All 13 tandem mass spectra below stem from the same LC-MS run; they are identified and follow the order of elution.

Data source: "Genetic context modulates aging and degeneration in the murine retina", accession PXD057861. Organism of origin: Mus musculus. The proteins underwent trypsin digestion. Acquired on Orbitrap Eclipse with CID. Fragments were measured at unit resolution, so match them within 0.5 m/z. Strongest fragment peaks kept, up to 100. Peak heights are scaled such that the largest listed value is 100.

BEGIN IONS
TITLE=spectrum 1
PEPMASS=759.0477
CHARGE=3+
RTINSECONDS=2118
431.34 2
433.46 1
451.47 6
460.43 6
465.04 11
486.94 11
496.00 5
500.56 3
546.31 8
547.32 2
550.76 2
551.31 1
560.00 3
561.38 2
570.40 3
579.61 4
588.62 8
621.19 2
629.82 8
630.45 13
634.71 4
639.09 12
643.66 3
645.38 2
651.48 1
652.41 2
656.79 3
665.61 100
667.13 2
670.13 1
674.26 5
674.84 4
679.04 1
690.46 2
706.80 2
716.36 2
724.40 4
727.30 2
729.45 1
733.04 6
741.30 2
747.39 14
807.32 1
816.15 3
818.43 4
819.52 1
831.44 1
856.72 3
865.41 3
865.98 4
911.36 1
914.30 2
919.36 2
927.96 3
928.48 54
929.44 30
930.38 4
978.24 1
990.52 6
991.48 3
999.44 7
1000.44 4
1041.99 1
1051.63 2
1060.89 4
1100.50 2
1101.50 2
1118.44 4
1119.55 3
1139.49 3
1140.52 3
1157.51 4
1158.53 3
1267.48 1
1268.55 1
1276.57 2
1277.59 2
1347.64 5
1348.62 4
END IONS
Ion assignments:
| m/z | ion |
|---|---|
| 465.04 | y8²⁺ |
| 546.31 | y4 |
| 547.32 | y4 isotope |
| 588.62 | b8²⁺ |
| 629.82 | b9-H2O²⁺ |
| 639.09 | b9²⁺ |
| 645.38 | y5 |
| 665.61 | b10-H2O²⁺ |
| 716.36 | y6 |
| 818.43 | b4 |
| 819.52 | b4 isotope |
| 865.41 | b14²⁺ |
| 928.48 | y8 |
| 929.44 | y8 isotope |
| 990.52 | b6 |
| 991.48 | b6 isotope |
| 999.44 | y9 |
| 1000.44 | y9 isotope |
| 1157.51 | y11 |
| 1347.64 | b10 |
| 1348.62 | b10 isotope |
Leading candidate: (tmtpro)-QQEQTAQGTAPDAVDQQR
Posterior probability: 99%
Could also be: nothing close
Mods: a TMTpro tag on the N-terminus; Monoisotopic mass: 2274.1161 Da; Cleavages seen: 9 of 17; Organism: Mus musculus

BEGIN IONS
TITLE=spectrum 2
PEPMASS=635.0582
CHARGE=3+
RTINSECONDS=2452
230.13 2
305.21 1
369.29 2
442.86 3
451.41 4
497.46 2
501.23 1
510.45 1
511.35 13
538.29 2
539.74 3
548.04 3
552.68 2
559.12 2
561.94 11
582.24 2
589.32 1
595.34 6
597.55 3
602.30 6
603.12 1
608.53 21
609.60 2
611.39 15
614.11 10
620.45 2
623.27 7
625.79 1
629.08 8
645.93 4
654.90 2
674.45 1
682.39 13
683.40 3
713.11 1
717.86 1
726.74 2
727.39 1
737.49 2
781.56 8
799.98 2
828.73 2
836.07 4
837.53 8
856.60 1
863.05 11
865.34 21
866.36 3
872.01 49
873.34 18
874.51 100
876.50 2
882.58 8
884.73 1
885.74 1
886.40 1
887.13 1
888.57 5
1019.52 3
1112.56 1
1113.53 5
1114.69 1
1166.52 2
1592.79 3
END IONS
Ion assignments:
| m/z | ion |
|---|---|
| 442.86 | b2²⁺ |
| 451.41 | y1 |
| 511.35 | b3²⁺ |
| 538.29 | y2 |
| 561.94 | b4²⁺ |
| 595.34 | y3 |
| 611.39 | b5²⁺ |
| 629.08 | precursor-H2O³⁺ |
| 645.93 | b6-H2O²⁺ |
| 654.90 | b6²⁺ |
| 682.39 | y4 |
| 737.49 | b1 |
| 781.56 | y5 |
| 882.58 | y6 |
| 1019.52 | y7 |
Leading candidate: (tmtpro)-K(tmtpro)FHTVSGSK(tmtpro)
Posterior probability: 99%
Could also be: nothing close
Mods: a TMTpro tag on the N-terminus, a TMTpro tag on K1 and a TMTpro tag on K9; Monoisotopic mass: 1902.1509 Da; Cleavages seen: 8 of 8; Organism: Mus musculus

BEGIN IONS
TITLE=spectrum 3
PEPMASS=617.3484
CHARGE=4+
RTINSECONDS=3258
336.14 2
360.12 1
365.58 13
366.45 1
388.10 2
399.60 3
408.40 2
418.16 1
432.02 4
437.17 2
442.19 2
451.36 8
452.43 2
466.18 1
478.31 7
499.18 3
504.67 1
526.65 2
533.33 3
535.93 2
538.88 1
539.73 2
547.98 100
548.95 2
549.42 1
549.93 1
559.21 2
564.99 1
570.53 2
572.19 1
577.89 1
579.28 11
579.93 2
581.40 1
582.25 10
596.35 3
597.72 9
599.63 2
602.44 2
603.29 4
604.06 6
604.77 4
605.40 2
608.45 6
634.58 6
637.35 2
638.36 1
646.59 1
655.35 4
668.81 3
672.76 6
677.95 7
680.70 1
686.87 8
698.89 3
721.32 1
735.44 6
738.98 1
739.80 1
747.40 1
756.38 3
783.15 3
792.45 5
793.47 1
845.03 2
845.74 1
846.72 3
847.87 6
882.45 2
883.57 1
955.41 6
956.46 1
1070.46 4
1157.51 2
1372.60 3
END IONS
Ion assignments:
| m/z | ion |
|---|---|
| 451.36 | y1 |
| 452.43 | y1 isotope |
| 533.33 | b2 |
| 547.98 | y4²⁺ |
| 579.28 | b8²⁺ |
| 677.95 | b10-H2O²⁺ |
| 686.87 | b10²⁺ |
| 698.89 | y7²⁺ |
| 756.38 | y8²⁺ |
| 955.41 | b6 |
| 956.46 | b6 isotope |
| 1070.46 | b7 |
| 1372.60 | b10 |
Leading candidate: (tmtpro)-DITTGYDSSQPNK(tmtpro)K(tmtpro)
Posterior probability: 99%
Could also be: nothing close
Mods: a TMTpro tag on the N-terminus, a TMTpro tag on K13 and a TMTpro tag on K14; Monoisotopic mass: 2465.3584 Da; Cleavages seen: 6 of 13; Organism: Mus musculus

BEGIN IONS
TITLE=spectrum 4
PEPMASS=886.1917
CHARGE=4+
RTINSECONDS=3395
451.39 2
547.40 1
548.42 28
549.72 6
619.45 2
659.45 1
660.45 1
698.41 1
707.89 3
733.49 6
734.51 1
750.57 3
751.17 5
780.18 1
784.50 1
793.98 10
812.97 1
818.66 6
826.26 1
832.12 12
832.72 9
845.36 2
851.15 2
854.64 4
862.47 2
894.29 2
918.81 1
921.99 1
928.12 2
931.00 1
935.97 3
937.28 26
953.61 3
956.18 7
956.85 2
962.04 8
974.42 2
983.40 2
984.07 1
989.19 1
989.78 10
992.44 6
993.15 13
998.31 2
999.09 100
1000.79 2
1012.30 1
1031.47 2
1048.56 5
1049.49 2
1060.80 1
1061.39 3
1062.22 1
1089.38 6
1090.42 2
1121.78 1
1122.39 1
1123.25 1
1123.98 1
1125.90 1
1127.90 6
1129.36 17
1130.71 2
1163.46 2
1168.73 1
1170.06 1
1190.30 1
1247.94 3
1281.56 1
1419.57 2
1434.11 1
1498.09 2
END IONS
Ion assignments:
| m/z | ion |
|---|---|
| 548.42 | y2 |
| 619.45 | b3 |
| 707.89 | b13³⁺ |
| 733.49 | y4 |
| 734.51 | y4 isotope |
| 793.98 | b15³⁺ or y15-NH3³⁺ |
| 818.66 | y16³⁺ |
| 832.12 | b16³⁺ |
| 854.64 | b10²⁺ |
| 935.97 | b11²⁺ |
| 992.44 | b12²⁺ |
| 999.09 | b21³⁺ |
| 1048.56 | y7 |
| 1049.49 | y7 isotope |
| 1089.38 | b7 |
| 1090.42 | b7 isotope |
| 1129.36 | b8-NH3 |
| 1247.94 | b16²⁺ |
Leading candidate: (tmtpro)-EGQPEEDGK(tmtpro)EYLHEEDGEEGQPK(tmtpro)
Posterior probability: 99%
Could also be: nothing close
Mods: a TMTpro tag on the N-terminus, a TMTpro tag on K9 and a TMTpro tag on K23; Monoisotopic mass: 3540.7314 Da; Cleavages seen: 9 of 22; Organism: Mus musculus

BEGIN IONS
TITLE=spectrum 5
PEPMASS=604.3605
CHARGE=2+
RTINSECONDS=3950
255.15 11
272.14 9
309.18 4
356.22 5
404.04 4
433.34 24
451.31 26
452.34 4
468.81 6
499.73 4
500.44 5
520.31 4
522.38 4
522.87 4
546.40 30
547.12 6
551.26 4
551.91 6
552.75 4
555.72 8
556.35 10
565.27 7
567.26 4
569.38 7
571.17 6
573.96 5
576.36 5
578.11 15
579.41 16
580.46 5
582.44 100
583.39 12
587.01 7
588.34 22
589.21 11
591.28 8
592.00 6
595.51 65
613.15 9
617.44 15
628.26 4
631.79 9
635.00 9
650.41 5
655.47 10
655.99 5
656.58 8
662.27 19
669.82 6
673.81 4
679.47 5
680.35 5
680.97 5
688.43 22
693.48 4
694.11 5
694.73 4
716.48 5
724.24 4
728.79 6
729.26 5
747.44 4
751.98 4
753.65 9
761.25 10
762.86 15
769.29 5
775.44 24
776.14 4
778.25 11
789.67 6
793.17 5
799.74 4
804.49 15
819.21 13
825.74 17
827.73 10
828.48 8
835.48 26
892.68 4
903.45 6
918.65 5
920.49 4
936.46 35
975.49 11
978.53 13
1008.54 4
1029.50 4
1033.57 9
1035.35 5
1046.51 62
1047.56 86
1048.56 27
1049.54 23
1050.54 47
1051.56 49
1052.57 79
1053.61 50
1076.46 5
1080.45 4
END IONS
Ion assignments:
| m/z | ion |
|---|---|
| 255.15 | y2-NH3 |
| 272.14 | y2 |
| 356.22 | y3-NH3 |
| 433.34 | b1 |
| 520.31 | y4 |
| 546.40 | b2 |
| 591.28 | y5 |
| 595.51 | precursor-H2O²⁺ |
| 617.44 | b3 |
| 662.27 | y6 |
| 688.43 | b4 |
| 775.44 | y7 |
| 835.48 | b5 |
| 936.46 | b6 |
| 1033.57 | b7 |
Leading candidate: (tmtpro)-QLAAFTPR
Posterior probability: 99%
Could also be: nothing close
Mods: a TMTpro tag on the N-terminus; Monoisotopic mass: 1206.7045 Da; Cleavages seen: 7 of 7; Organism: Mus musculus

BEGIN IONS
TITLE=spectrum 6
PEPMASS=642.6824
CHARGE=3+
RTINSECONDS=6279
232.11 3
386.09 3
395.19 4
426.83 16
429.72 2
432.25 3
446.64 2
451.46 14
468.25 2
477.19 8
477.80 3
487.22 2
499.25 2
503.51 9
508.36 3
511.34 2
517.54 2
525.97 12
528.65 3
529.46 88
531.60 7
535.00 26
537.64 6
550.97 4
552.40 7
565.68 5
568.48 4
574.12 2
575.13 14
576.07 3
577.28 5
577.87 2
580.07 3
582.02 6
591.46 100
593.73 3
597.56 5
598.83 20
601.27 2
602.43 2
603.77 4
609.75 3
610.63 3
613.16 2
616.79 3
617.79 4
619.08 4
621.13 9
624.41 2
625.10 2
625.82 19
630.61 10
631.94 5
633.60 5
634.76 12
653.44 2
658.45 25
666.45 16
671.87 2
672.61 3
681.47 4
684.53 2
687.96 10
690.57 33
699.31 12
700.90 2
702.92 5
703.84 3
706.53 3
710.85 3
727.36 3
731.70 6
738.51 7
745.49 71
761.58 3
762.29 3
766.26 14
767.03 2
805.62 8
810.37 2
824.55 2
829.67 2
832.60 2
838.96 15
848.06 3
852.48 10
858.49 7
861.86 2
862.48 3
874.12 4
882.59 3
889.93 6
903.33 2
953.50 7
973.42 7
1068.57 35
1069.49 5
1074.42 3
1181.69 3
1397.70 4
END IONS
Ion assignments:
| m/z | ion |
|---|---|
| 232.11 | y2 |
| 426.83 | b4²⁺ |
| 432.25 | y4 |
| 503.51 | b2 |
| 511.34 | y5-H2O |
| 529.46 | y5 |
| 535.00 | b6²⁺ |
| 591.46 | b7²⁺ |
| 625.82 | b8-H2O²⁺ |
| 630.61 | y11²⁺ |
| 634.76 | b8²⁺ |
| 658.45 | y6 |
| 666.45 | b3 |
| 690.57 | b9-H2O²⁺ |
| 699.31 | b9²⁺ |
| 745.49 | y7 |
| 838.96 | b12-H2O²⁺ |
| 852.48 | b4 |
| 858.49 | y8 |
| 953.50 | b5 |
| 1068.57 | b6 |
| 1069.49 | b6 isotope |
| 1181.69 | b7 |
| 1397.70 | b9 |
Leading candidate: (tmtpro)-VVYWTDISEPSIGR
Posterior probability: 99%
Could also be: nothing close
Mods: a TMTpro tag on the N-terminus; Monoisotopic mass: 1925.0219 Da; Cleavages seen: 10 of 13; Organism: Mus musculus

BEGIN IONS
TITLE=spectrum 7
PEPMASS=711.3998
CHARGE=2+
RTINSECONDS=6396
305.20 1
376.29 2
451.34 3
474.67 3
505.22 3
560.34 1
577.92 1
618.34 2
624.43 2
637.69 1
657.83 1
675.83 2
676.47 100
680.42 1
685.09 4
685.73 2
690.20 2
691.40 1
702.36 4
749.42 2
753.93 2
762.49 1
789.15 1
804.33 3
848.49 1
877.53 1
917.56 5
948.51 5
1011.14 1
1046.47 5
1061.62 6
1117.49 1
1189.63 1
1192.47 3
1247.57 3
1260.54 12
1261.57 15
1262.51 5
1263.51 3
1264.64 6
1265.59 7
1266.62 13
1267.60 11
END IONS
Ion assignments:
| m/z | ion |
|---|---|
| 376.29 | b1 |
| 505.22 | b2 |
| 618.34 | b3 |
| 702.36 | precursor-H2O²⁺ |
| 749.42 | b4 |
| 804.33 | y6 |
| 917.56 | y7 |
| 948.51 | b6 |
| 1046.47 | y8 |
| 1061.62 | b7 |
| 1247.57 | b8 |
Leading candidate: (tmtpro)-AELMQALWR
Posterior probability: 90%
Could also be: nothing close
Mods: a TMTpro tag on the N-terminus; Monoisotopic mass: 1420.7821 Da; Cleavages seen: 7 of 8; Organism: Mus musculus

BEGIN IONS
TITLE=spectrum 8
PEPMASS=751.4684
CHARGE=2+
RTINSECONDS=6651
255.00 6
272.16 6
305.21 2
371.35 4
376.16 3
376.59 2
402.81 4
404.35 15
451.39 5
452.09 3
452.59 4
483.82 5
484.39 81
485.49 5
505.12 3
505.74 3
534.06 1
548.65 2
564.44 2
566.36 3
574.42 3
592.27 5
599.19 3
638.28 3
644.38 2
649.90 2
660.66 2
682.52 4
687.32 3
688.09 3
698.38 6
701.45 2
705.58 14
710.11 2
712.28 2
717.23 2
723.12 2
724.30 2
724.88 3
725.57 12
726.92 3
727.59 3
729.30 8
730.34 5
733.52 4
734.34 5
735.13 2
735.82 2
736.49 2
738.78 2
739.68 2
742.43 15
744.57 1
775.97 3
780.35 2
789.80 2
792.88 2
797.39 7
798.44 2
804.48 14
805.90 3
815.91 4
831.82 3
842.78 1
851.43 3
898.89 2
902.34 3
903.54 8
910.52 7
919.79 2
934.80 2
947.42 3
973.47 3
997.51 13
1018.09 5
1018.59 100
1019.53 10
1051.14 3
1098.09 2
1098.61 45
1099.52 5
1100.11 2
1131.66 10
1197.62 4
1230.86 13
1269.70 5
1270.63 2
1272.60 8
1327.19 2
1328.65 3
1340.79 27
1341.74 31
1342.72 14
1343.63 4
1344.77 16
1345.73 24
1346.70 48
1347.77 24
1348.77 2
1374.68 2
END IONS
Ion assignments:
| m/z | ion |
|---|---|
| 272.16 | y2 |
| 371.35 | y3 |
| 376.16 | a1 |
| 404.35 | b1 |
| 484.39 | y4 |
| 485.49 | y4 isotope |
| 574.42 | b3-H2O |
| 592.27 | b3 |
| 687.32 | b4-H2O |
| 698.38 | y6 |
| 705.58 | b4 |
| 742.43 | precursor-H2O²⁺ |
| 797.39 | y7 |
| 798.44 | y7 isotope |
| 804.48 | b5 |
| 903.54 | b6 |
| 910.52 | y8 |
| 997.51 | y9 |
| 1018.59 | b7 |
| 1019.53 | b7 isotope |
| 1098.61 | y10 |
| 1099.52 | y10 isotope |
| 1131.66 | b8 |
| 1230.86 | b9 |
Leading candidate: (tmtpro)-VTSLVVDIVPR
Posterior probability: 99%
Could also be: nothing close
Mods: a TMTpro tag on the N-terminus; Monoisotopic mass: 1500.9200 Da; Cleavages seen: 9 of 10; Organism: Mus musculus

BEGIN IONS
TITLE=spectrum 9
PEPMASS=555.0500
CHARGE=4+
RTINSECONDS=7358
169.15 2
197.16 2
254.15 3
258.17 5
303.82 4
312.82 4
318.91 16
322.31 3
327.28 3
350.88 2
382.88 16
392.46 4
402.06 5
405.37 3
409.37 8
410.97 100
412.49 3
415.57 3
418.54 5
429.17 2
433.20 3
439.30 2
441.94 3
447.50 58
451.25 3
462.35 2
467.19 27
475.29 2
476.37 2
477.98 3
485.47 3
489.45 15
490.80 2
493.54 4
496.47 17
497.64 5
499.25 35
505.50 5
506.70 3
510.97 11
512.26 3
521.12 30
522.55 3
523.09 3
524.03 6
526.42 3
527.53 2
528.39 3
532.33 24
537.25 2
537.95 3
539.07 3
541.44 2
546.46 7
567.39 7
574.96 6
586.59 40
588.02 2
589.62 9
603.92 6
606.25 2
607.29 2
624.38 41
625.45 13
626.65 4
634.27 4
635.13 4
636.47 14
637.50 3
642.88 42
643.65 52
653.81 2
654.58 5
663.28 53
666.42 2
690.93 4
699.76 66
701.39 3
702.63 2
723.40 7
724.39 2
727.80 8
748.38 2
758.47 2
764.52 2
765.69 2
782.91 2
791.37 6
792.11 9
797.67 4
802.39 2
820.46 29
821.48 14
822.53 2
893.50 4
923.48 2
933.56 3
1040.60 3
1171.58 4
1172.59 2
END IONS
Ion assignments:
| m/z | ion |
|---|---|
| 318.91 | b3²⁺ |
| 322.31 | y2 |
| 382.88 | b4²⁺ |
| 409.37 | y3 |
| 410.97 | y8²⁺ |
| 418.54 | b1 |
| 447.50 | b5²⁺ |
| 467.19 | y9²⁺ |
| 489.45 | b2 |
| 496.47 | y4 |
| 497.64 | y4 isotope |
| 521.12 | b6²⁺ |
| 524.03 | y10²⁺ |
| 567.39 | y5 |
| 586.59 | b7²⁺ |
| 589.62 | y11²⁺ |
| 624.38 | y6 |
| 625.45 | y6 isotope |
| 636.47 | b3 |
| 637.50 | b3 isotope |
| 642.88 | b8²⁺ |
| 663.28 | y12²⁺ |
| 699.76 | b9²⁺ |
| 723.40 | y7 |
| 724.39 | y7 isotope |
| 764.52 | b4 |
| 820.46 | y8 |
| 821.48 | y8 isotope |
| 893.50 | b5 |
| 933.56 | y9 |
| 1040.60 | b6 |
| 1171.58 | b7 |
| 1172.59 | b7 isotope |
Leading candidate: (tmtpro)-LAM(ox)QEFMILPVGASSFR
Posterior probability: 99%
Could also be: nothing close
Mods: a TMTpro tag on the N-terminus and oxidation on M3; Monoisotopic mass: 2216.1658 Da; Cleavages seen: 15 of 16

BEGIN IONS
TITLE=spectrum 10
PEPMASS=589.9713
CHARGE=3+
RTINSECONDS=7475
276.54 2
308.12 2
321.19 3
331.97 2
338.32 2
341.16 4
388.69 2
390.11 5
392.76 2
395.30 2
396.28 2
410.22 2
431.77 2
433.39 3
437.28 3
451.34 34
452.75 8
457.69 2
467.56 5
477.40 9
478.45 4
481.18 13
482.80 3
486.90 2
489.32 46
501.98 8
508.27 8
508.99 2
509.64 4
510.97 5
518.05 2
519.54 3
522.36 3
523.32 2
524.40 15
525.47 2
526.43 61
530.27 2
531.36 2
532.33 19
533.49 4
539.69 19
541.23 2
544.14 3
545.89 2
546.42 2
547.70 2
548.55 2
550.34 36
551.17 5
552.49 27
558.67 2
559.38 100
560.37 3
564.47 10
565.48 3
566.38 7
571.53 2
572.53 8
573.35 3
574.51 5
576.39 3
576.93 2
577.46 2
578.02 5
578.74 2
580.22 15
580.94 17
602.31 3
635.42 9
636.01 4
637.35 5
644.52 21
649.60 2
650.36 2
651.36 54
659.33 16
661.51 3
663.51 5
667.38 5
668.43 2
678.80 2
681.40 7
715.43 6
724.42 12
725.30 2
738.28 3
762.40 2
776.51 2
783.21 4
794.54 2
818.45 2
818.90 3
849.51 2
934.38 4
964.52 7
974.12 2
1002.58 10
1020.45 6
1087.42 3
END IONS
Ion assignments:
| m/z | ion |
|---|---|
| 321.19 | b2 |
| 451.34 | y1 |
| 481.18 | b3 |
| 550.34 | y7-H2O²⁺ |
| 552.49 | y2 |
| 559.38 | y7²⁺ |
| 580.22 | b4 |
| 635.42 | y9-H2O²⁺ |
| 644.52 | y9²⁺ |
| 651.36 | b5 |
| 659.33 | b11²⁺ |
| 681.40 | y3 |
| 724.42 | y10²⁺ |
| 776.51 | y4-H2O |
| 794.54 | y4 |
| 1002.58 | y6-H2O |
| 1087.42 | b9 |
Leading candidate: (ac)-MFC(cam)VAPPELETK(tmtpro)
Posterior probability: 99%
Could also be: nothing close
Mods: acetylation on the N-terminus, carbamidomethylation on C3 and a TMTpro tag on K12; Monoisotopic mass: 1766.8908 Da; Cleavages seen: 8 of 11; Organism: Mus musculus

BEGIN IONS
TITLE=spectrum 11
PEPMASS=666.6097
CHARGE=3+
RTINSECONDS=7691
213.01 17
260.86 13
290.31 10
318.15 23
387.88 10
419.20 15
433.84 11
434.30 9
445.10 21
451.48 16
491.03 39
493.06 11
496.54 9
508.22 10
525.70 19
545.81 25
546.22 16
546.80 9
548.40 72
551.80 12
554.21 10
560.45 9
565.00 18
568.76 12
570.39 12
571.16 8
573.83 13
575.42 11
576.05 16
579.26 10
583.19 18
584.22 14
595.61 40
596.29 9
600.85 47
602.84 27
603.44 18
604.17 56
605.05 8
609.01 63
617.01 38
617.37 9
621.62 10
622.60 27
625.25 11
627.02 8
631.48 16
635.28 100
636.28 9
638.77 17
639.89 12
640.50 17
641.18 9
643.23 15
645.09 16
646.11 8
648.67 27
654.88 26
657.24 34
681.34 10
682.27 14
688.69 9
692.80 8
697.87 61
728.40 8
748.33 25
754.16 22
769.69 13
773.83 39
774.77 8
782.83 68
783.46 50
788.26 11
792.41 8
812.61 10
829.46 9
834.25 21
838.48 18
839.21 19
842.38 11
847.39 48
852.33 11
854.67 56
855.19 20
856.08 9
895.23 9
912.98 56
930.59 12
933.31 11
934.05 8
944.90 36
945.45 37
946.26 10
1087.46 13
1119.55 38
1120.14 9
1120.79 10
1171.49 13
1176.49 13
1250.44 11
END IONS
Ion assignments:
| m/z | ion |
|---|---|
| 290.31 | y2 |
| 419.20 | y3 |
| 434.30 | b3 |
| 491.03 | b4 |
| 548.40 | y4 |
| 554.21 | y9²⁺ |
| 604.17 | b5 |
| 605.05 | b5 isotope |
| 617.01 | b11-H2O²⁺ |
| 635.28 | y5 |
| 636.28 | y5 isotope |
| 640.50 | y11²⁺ |
| 682.27 | b12²⁺ |
| 697.87 | y12²⁺ |
| 748.33 | y6 |
| 782.83 | y14²⁺ |
| 834.25 | b7 |
| 847.39 | y15²⁺ |
| 854.67 | b15²⁺ |
| 895.23 | y7 |
| 912.98 | y16²⁺ |
| 1250.44 | b11 |
Leading candidate: (ac)-MMEGLDDGPDFLSEEDR
Posterior probability: 99%
Could also be: nothing close
Mods: acetylation on the N-terminus; Monoisotopic mass: 1996.8030 Da; Cleavages seen: 14 of 16; Organism: Mus musculus

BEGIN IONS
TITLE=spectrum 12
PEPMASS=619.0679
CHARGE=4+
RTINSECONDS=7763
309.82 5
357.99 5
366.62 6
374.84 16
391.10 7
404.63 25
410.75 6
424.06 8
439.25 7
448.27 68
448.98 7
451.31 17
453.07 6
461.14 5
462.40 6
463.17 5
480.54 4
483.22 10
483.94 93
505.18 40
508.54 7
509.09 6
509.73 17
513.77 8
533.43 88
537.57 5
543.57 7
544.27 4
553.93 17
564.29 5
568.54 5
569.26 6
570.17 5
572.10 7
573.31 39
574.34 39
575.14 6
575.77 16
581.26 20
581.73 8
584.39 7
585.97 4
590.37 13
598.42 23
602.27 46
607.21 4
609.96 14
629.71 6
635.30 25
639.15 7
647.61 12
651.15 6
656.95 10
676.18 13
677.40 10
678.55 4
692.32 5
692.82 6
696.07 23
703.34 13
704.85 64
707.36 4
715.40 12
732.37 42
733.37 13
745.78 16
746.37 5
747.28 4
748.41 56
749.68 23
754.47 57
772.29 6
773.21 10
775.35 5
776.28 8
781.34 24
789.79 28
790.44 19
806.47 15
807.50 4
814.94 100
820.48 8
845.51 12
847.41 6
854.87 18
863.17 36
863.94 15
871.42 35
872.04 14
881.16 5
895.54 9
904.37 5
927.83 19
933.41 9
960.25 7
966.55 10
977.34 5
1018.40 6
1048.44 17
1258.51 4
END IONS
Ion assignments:
| m/z | ion |
|---|---|
| 374.84 | b5²⁺ |
| 391.10 | y3 |
| 448.27 | y4 |
| 483.94 | b7²⁺ |
| 505.18 | y5 |
| 533.43 | b8²⁺ |
| 564.29 | b3 |
| 602.27 | y6-NH3 |
| 609.96 | b10-H2O²⁺ |
| 635.30 | b4 |
| 692.32 | b11²⁺ |
| 704.85 | y13²⁺ |
| 732.37 | y7 |
| 733.37 | y7 isotope |
| 748.41 | b5 |
| 749.68 | b12²⁺ |
| 754.47 | y14²⁺ |
| 789.79 | y15²⁺ |
| 814.94 | b13²⁺ |
| 845.51 | y8 |
| 871.42 | b14²⁺ |
| 895.54 | b6 |
| 966.55 | b7 |
Leading candidate: (tmtpro)-GDSALFAVNGFNMLINGGSER
Posterior probability: 99%
Could also be: nothing close
Mods: a TMTpro tag on the N-terminus; Monoisotopic mass: 2472.2392 Da; Cleavages seen: 13 of 20; Organism: Mus musculus

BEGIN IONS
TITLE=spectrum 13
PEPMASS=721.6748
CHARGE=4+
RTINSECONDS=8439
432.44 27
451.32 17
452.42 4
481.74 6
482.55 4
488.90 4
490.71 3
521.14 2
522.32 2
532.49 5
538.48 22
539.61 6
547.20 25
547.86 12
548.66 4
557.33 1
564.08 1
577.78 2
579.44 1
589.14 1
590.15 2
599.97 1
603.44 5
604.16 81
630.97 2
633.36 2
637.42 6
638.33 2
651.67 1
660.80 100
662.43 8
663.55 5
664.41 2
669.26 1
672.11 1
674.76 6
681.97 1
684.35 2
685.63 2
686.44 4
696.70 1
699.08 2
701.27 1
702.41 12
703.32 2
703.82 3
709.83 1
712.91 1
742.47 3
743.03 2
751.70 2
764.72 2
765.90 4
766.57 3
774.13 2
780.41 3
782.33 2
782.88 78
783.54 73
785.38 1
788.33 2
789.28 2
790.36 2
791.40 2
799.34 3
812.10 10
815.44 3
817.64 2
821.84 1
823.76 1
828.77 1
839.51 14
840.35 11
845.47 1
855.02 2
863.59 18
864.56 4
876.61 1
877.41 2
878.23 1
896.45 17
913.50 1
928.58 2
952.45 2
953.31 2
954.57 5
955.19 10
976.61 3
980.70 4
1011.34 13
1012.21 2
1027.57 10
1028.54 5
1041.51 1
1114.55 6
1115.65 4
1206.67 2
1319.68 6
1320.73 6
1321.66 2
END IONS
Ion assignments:
| m/z | ion |
|---|---|
| 432.44 | y5²⁺ |
| 451.32 | y1 |
| 452.42 | y1 isotope |
| 488.90 | y6²⁺ |
| 532.49 | b3 |
| 538.48 | y2 or y7²⁺ |
| 604.16 | b9²⁺ |
| 637.42 | y3 |
| 638.33 | y3 isotope |
| 660.80 | b10²⁺ |
| 702.41 | a5 |
| 766.57 | y4 |
| 782.88 | y12²⁺ |
| 839.51 | y13²⁺ |
| 863.59 | y5 |
| 864.56 | y5 isotope |
| 954.57 | b16²⁺ |
| 976.61 | y6 |
| 980.70 | b7 |
| 1011.34 | b17²⁺ |
| 1319.68 | b10 |
Leading candidate: (tmtpro)-AGVPTSYLLIPAASYVLPEVSK(tmtpro)
Posterior probability: 99%
Could also be: nothing close
Mods: a TMTpro tag on the N-terminus and a TMTpro tag on K22; Monoisotopic mass: 2882.6654 Da; Cleavages seen: 9 of 21; Organism: Mus musculus